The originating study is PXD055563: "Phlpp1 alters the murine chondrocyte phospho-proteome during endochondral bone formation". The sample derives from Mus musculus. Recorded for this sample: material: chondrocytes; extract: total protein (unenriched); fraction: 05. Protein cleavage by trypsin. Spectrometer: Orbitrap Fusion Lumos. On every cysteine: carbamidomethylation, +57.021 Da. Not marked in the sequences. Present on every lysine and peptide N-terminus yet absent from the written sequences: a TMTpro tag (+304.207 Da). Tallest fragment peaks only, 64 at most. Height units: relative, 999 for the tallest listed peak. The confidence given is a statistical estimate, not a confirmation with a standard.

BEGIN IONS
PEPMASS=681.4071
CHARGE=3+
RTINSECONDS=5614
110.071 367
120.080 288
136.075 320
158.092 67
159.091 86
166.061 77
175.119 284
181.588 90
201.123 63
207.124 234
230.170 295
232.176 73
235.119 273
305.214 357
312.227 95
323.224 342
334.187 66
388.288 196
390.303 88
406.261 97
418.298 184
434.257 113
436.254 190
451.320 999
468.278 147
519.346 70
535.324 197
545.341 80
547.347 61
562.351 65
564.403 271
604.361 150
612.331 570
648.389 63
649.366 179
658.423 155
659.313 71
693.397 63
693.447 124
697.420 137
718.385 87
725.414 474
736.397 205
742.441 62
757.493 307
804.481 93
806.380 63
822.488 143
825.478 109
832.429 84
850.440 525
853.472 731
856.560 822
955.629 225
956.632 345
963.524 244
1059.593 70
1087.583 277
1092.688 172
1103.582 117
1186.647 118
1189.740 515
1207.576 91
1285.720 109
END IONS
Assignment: YSGLQPHVVVLVATVR
Confidence: secure, 99%
PTMs: only the fixed ones; Elemental formula: C88[13C]7H157N23[15N]2O24; Matched intensity: 52%; From protein: C-1-tetrahydrofolate synthase, cytoplasmic (Mthfd1, Q922D8); Position in protein: 687-702; Taxon: Mus musculus; Order taken from the database: S2-G3, V12-V15
Interpreted peaks: 110.07 is imm H, 136.08 is imm Y, 158.09 is y1-NH3, 175.12 is y1, 201.12 is int(TV), 207.12 is int(PH-CO), 235.12 is int(PH), 305.21 is whole tag, 312.23 is int(VVL), 334.19 is int(PHV), 468.28 is b1, 545.34 is y5, 612.33 is b3, 658.42 is y6, 697.42 is a4, 725.41 is b4, 757.49 is y7, 825.48 is a5, 853.47 is b5, 856.56 is y8, 955.63 is y9, 1059.59 is a7, 1087.58 is b7, 1092.69 is y10, 1186.65 is b8, 1189.74 is y11, 1285.72 is b9
Probably co-isolated: MVNSNLASVEELK (3+, m/z 681.39): 451.32 is y1, 535.32 is b2, 564.40 is y2, 649.37 is b3, 693.45 is y3, 736.40 is b4, 822.49 is y4, 850.44 is b5, 963.52 is b6